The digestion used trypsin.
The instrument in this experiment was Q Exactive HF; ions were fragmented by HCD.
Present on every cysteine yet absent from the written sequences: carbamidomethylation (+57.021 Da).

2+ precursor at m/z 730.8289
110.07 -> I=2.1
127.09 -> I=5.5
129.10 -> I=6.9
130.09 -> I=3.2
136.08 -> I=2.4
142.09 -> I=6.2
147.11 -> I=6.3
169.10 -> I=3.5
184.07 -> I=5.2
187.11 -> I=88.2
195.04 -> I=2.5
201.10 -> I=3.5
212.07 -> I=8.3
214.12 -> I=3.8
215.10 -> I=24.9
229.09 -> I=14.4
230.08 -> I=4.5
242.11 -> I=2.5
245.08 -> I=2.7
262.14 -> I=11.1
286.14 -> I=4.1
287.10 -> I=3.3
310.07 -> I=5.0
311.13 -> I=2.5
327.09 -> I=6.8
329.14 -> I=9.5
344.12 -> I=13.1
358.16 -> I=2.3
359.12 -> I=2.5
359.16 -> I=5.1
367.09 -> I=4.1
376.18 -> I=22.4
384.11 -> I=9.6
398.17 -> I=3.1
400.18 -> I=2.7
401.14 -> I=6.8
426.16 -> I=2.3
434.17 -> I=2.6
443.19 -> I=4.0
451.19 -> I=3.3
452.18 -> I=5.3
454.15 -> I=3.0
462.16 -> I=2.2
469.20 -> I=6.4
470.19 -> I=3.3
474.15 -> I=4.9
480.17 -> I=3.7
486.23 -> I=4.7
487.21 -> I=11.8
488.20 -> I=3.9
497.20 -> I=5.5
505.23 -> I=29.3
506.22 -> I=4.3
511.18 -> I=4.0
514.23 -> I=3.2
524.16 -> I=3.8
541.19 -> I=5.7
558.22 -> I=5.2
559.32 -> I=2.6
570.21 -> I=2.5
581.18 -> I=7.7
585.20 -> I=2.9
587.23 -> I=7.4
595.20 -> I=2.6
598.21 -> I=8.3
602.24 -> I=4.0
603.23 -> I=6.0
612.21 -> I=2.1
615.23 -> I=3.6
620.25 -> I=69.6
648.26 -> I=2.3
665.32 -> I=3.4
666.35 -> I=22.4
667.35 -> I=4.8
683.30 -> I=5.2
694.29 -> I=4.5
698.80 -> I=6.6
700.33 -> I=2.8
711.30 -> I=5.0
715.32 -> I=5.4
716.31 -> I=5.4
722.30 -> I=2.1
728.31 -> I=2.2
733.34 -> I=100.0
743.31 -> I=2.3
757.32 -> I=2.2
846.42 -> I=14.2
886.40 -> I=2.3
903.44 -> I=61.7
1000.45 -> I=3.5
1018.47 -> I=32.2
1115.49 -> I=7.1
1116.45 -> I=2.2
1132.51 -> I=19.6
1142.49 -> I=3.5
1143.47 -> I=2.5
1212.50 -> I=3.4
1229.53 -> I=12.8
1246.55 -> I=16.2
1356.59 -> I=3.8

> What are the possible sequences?
DVNNDGIIDENDK
Posterior probability: 0.99

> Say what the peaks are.
147.11  y1
262.14  y2
376.18  y3
505.23  y4
620.25  y5
733.34  y6
846.42  y7
903.44  y8
1018.47  y9
1132.51  y10
1246.55  y11
215.10  b2
329.14  b3
443.19  b4
558.22  b5
615.23  b6
129.10  y1-18
130.09  y1-17
487.21  y4-18
488.20  y4-17
602.24  y5-18
603.23  y5-17
715.32  y6-18
716.31  y6-17
358.16  y6-18^2+
1000.45  y9-18
1115.49  y10-17
1229.53  y11-17
311.13  b3-18
426.16  b4-17
541.19  b5-17
598.21  b6-17
711.30  b7-17
187.11  a2
201.10  internal NN-28
214.12  internal VN
229.09  internal NN
230.08  internal ND
245.08  internal DE
286.14  internal DGI
287.10  internal NDG
344.12  internal NND
400.18  internal NDGI
401.14  internal NNDG
474.15  internal DEND

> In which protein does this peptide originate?
TonB-dependent receptor, plug (PBR_0363, D8DY14), residues 878 to 890.